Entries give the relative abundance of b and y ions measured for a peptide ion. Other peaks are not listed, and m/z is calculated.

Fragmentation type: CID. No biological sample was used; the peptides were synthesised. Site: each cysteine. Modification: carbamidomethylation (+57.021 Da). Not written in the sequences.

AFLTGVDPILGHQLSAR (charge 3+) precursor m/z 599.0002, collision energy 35
175.119 1 y1
219.113 11 b2
246.156 1 y2
332.197 9 b3
333.188 2 y3
356.198 1 y6^2+
384.709 1 y7^2+
433.245 11 b4
441.251 1 y8^2+
446.272 1 y4
490.266 4 b5
497.793 1 y9^2+
546.320 15 y10^2+
574.331 1 y5
589.334 5 b6
603.833 2 y11^2+
611.335 1 b12^2+
653.367 10 y12^2+
681.878 68 y13^2+
704.361 1 b7
711.390 1 y6
732.402 100 y14^2+
768.411 2 y7
775.422 1 b15^2+
788.944 84 y15^2+
801.414 1 b8
810.941 1 b16^2+
862.478 1 y16^2+
881.495 1 y8
914.498 1 b9
994.579 1 y9
1084.604 1 b11
1091.632 1 y10
1206.659 1 y11

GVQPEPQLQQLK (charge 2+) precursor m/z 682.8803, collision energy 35
260.197 1 y2
285.156 20 b3
379.232 1 y6^2+
382.208 1 b4
388.255 3 y3
427.758 8 y7^2+
492.280 1 y8^2+
511.251 7 b5
516.314 5 y4
540.806 31 y9^2+
604.835 48 y10^2+
608.304 1 b6
629.398 3 y5
654.370 1 y11^2+
736.362 1 b7
757.457 1 y6
849.446 3 b8
854.509 28 y7
977.505 3 b9
983.552 2 y8
1080.605 100 y9
1105.564 2 b10
1208.663 1 y10
1218.648 3 b11

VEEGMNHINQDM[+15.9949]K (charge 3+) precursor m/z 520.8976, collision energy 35
147.113 1 y1
147.578 1 y2^2+
205.091 1 y3^2+
229.118 13 b2
269.121 1 y4^2+
294.148 4 y2
326.142 1 y5^2+
358.161 2 b3
382.684 1 y6^2+
399.166 1 b7^2+
409.175 1 y3
415.182 1 b4
451.213 1 y7^2+
455.708 1 b8^2+
508.235 4 y8^2+
512.729 2 b9^2+
537.234 1 y4
546.223 1 b5
573.755 1 y9^2+
576.759 1 b10^2+
602.266 11 y10^2+
634.272 7 b11^2+
651.277 1 y5
660.266 1 b6
666.787 100 y11^2+
707.790 1 b12^2+
731.308 19 y12^2+
764.361 1 y6
797.325 1 b7
901.420 1 y7
910.409 1 b8
1015.463 1 y8
1024.452 1 b9
1146.503 1 y9
1152.510 1 b10